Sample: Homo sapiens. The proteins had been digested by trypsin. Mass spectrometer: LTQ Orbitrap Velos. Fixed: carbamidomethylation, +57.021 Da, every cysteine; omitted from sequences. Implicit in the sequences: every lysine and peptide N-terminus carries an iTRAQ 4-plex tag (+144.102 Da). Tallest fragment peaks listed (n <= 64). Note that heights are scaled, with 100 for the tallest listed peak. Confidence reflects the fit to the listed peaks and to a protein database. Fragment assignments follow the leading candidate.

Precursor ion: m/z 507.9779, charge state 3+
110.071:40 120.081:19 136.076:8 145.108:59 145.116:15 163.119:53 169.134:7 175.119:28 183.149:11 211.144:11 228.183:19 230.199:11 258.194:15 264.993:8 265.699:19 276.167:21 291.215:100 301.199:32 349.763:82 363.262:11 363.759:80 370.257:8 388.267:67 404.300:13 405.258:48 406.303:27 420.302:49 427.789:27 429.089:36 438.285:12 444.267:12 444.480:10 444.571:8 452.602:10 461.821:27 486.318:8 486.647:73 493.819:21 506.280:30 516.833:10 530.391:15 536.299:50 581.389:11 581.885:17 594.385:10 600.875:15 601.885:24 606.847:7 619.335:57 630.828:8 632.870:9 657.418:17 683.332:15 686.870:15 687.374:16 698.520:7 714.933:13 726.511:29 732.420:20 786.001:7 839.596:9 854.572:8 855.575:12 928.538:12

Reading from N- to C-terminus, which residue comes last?
Residue: lysine (K).

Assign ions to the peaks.
291.215 (y1 +K), 405.258 (y2 +N), 536.299 (y3 +M), 683.332 (y4 +M[Oxidation]), 632.870 (y8++), 258.194 (b1 +I), 530.391 (b2 +K), 265.699 (b2++), 726.511 (b4 +PV), 363.759 (b4++), 839.596 (b5 +L), 420.302 (b5++), 493.819 (b6++ +M[Oxidation]), 619.335 (y4-CH4SO), 732.420 (y5-CH4SO), 928.538 (y7-CH4SO), 600.875 (y8-CH4SO++), 230.199 (a1), 698.520 (a4), 486.647 (precursor-CH4SO+++), 145.108 (cleaved tag)

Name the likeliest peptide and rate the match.
IKPVLM[Oxidation]MNK
How sure: 0.99